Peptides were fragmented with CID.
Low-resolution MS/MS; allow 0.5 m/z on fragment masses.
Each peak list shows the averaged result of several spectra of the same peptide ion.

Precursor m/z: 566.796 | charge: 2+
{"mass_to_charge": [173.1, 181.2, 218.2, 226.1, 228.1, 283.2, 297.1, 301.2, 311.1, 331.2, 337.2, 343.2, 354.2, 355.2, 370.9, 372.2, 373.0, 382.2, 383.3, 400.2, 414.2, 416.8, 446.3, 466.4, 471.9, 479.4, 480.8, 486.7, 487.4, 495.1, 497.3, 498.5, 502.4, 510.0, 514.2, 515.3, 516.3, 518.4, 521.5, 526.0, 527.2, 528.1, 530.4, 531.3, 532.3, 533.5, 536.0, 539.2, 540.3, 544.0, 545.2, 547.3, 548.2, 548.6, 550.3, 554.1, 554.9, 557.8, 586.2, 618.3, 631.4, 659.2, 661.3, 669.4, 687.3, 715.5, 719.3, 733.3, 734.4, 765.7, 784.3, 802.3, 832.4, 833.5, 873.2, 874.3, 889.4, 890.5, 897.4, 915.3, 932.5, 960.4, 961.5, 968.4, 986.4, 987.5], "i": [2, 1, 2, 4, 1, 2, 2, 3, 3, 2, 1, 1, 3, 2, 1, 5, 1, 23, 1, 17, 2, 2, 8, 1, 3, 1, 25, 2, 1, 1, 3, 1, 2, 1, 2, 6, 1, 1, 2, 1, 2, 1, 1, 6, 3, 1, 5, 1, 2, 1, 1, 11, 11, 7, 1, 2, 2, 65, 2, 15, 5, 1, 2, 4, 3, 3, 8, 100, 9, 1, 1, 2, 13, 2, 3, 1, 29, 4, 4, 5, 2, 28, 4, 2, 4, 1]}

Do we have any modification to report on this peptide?
None.

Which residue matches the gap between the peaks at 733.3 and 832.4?
The residue mass of valine (V) is 99.1, which matches the gap of 99.1.

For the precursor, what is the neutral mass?
Subtract 1.00728 from the m/z and multiply the result by 2: 1131.577 Da.

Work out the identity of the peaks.
  733.3 y7
  557.8 prec-H2O^2
  889.4 y9
  960.4 y10
  480.8 y10^2
  382.2 b5-H2O
  400.2 b5
  618.3 y6
  832.4 y8
  547.3 y5
  734.4 y7 M+1
  446.3 y4
  531.3 y11^2
  515.3 b6
  372.2 a5
  915.3 b10
  986.4 b11
  897.4 b10-H2O
  961.5 y10 M+1
  226.1 b3-H2O
  890.5 y9 M+1
  669.4 b8-H2O
  301.2 b4
  497.3 b6-H2O
  687.3 b8
  218.2 y2
  331.2 y3
  283.2 b4-H2O
  968.4 b11-H2O
  416.8 y8^2
  802.3 b9
  833.5 y8 M+1
  383.3 b5-H2O M+1
  516.3 b6 M+1
  987.5 b11 M+1

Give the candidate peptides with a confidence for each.
1. ATAGVDATDIAK, probability 99%